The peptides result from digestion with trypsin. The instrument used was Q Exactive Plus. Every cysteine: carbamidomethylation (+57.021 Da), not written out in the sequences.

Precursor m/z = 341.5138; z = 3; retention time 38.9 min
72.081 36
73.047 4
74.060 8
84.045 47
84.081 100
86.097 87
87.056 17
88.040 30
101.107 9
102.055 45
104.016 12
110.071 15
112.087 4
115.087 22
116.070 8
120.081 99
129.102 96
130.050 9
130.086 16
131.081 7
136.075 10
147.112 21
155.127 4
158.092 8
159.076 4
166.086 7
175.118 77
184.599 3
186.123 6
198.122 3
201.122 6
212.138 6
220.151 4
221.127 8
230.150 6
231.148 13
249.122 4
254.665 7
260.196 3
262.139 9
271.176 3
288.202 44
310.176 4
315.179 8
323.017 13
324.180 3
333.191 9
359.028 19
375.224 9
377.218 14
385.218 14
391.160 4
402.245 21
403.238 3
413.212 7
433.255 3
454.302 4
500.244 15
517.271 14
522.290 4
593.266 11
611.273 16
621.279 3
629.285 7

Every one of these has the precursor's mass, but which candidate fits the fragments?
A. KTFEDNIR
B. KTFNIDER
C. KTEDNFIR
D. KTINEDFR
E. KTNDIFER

Pick A, KTFEDNIR. Ion types: b and y; matched: 7 for A, 3 for B, 3 for C, 2 for D and 2 for E.

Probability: 99%
Identified fragments:
  74.060 immonium T
  84.045 immonium E-H2O
  84.081 immonium K-NH3
  86.097 immonium L/I
  87.056 immonium N
  88.040 immonium D
  101.107 a1+
  102.055 immonium E
  112.087 immonium R-NH3
  120.081 immonium F
  158.092 y1-NH3+
  175.118 y1+
  212.138 b2-H2O+
  230.150 b2+
  271.176 y2-NH3+
  288.202 y2+
  377.218 b3+
  385.218 y3-NH3+
  402.245 y3+
  500.244 y4-NH3+
  517.271 y4+
  621.279 b5+
  629.285 y5-NH3+